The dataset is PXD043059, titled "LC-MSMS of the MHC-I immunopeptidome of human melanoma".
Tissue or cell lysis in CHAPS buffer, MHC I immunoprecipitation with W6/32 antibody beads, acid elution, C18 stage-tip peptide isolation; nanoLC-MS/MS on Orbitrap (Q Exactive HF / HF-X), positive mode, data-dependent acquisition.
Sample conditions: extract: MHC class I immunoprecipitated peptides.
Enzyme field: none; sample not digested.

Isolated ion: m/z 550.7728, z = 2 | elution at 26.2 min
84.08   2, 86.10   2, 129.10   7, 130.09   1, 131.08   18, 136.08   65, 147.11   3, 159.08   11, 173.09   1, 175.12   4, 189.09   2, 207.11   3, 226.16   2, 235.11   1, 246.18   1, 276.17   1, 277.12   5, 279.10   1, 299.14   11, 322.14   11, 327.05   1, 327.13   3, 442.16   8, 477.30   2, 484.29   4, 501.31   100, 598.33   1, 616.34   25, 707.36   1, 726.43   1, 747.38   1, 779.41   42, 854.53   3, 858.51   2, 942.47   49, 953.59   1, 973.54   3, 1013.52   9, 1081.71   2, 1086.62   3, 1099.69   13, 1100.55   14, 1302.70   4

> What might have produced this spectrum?
SAYYDPKTR
Estimated probability: 0.99

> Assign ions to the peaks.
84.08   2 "K-17 immonium", 86.10   2 "none", 129.10   7 "none", 130.09   1 "none", 131.08   18 "a_2", 136.08   65 "Y immonium", 147.11   3 "none", 159.08   11 "b_2", 173.09   1 "none", 175.12   4 "y_1", 189.09   2 "none", 207.11   3 "internal-AY-28", 226.16   2 "internal-PK", 235.11   1 "internal-AY", 246.18   1 "none", 276.17   1 "y_2", 277.12   5 "none", 279.10   1 "internal-YD", 299.14   11 "internal-YY-28", 322.14   11 "b_3", 327.05   1 "none", 327.13   3 "internal-YY", 442.16   8 "internal-YYD", 477.30   2 "none", 484.29   4 "y_4-17", 501.31   100 "y_4", 598.33   1 "y_5-18", 616.34   25 "y_5", 707.36   1 "none", 726.43   1 "none", 747.38   1 "none", 779.41   42 "y_6", 854.53   3 "none", 858.51   2 "none", 942.47   49 "y_7", 953.59   1 "none", 973.54   3 "none", 1013.52   9 "none", 1081.71   2 "none", 1086.62   3 "none", 1099.69   13 "none", 1100.55   14 "none", 1302.70   4 "none"